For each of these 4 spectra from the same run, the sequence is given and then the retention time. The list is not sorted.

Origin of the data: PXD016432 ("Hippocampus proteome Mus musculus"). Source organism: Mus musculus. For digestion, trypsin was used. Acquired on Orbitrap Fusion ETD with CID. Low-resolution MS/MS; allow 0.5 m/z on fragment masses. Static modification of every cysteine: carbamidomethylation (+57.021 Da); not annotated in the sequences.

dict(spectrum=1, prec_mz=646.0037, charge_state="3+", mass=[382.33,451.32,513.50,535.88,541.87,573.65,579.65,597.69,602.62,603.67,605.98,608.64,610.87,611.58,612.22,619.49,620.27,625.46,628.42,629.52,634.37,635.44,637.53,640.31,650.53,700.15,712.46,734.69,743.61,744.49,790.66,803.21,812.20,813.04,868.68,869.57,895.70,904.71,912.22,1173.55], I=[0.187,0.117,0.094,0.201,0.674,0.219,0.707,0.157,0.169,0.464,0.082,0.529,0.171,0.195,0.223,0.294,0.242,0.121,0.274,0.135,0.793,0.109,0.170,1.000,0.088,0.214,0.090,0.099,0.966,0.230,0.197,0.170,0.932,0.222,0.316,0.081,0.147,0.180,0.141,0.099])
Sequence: LSLHSLCSCDIHRPLK
Probability correct: 99%
Fragment annotation:
- 513.50: y4
- 650.53: y5
- 382.33: y6++
- 700.15: y11++
- 743.61: y12++
- 812.20: y13++
- 541.87: y13+++
- 868.68: y14++
- 579.65: y14+++
- 912.22: y15++
- 608.64: y15+++
- 451.32: b4
- 1173.55: b10
- 712.46: b12++
- 790.66: b13++
- 895.70: b15++
- 640.31: precursor-H2O+++
Eluted at 36.1 min

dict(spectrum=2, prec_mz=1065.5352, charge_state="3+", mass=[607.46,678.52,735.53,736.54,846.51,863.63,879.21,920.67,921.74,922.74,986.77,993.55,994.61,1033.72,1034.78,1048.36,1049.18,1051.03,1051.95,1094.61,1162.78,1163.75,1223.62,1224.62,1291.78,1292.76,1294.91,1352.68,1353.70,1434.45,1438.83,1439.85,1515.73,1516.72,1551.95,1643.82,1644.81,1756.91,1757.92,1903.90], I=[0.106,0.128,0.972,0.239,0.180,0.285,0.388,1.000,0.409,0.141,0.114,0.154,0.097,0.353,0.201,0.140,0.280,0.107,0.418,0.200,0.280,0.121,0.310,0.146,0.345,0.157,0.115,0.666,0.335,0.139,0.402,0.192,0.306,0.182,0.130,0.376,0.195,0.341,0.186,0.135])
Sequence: (+42.01)-ATITCTRFTEEYQLFEELGKGAFSVVR
Probability correct: 99%
Fragment annotation:
- 607.46: y5
- 678.52: y6
- 735.53: y7
- 863.63: y8
- 920.67: y9
- 1033.72: y10
- 1162.78: y11
- 1291.78: y12
- 1438.83: y13
- 1551.95: y14
- 986.77: y17++
- 1051.03: y18++
- 1434.45: y24++
- 846.51: b7
- 993.55: b8
- 1094.61: b9
- 1223.62: b10
- 1352.68: b11
- 1515.73: b12
- 1643.82: b13
- 1756.91: b14
- 879.21: b14++
- 1903.90: b15
- 1294.91: b22++ or y22-H2O++
- 736.54: y7 M+1
- 921.74: y9 M+1
- 994.61: b8 M+1
- 1034.78: y10 M+1
- 1163.75: y11 M+1
- 1224.62: b10 M+1
- 1292.76: y12 M+1
- 1353.70: b11 M+1
- 1439.85: y13 M+1
- 1516.72: b12 M+1
- 1644.81: b13 M+1
- 1757.92: b14 M+1
Eluted at 72.0 min

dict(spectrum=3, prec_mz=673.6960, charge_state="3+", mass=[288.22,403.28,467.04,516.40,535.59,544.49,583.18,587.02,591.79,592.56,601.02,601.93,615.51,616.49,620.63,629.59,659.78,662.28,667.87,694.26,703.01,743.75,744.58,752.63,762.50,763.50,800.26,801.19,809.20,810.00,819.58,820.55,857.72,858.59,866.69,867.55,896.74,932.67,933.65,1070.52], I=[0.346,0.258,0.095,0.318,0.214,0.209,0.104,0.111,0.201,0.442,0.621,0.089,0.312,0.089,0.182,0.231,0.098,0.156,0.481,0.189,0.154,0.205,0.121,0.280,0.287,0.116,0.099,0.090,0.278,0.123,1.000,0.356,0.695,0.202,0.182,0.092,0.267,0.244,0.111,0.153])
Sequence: QVGNKTECGLLGFVLDLR
Probability correct: 99%
Fragment annotation:
- 288.22: y2
- 403.28: y3
- 516.40: y4
- 615.51: y5
- 762.50: y6
- 819.58: y7
- 932.67: y8
- 467.04: y8++
- 896.74: y16++
- 544.49: b10++
- 601.02: b11++
- 629.59: b12++
- 703.01: b13++
- 752.63: b14++
- 809.20: b15++
- 866.69: b16++
- 620.63: b12-H2O++
- 857.72: b16-H2O++
- 667.87: precursor-H2O+++
- 616.49: y5 M+1
- 763.50: y6 M+1
- 820.55: y7 M+1
- 933.65: y8 M+1
Eluted at 66.6 min

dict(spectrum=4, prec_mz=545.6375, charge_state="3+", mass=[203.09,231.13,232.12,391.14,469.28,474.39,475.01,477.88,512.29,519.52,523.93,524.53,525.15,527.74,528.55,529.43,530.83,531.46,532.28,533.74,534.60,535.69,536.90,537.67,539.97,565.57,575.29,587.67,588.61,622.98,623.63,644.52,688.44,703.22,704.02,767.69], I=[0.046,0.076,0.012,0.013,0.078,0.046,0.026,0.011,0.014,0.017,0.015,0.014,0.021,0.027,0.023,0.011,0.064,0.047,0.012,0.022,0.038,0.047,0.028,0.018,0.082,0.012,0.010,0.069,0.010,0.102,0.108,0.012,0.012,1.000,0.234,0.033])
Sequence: TECALLGFVLDLKR
Probability correct: 99%
Fragment annotation:
- 474.39: y8++
- 530.83: y9++
- 587.67: y10++
- 622.98: y11++
- 703.22: y12++
- 767.69: y13++
- 231.13: b2
- 203.09: a2
- 539.97: precursor-H2O+++
Eluted at 63.8 min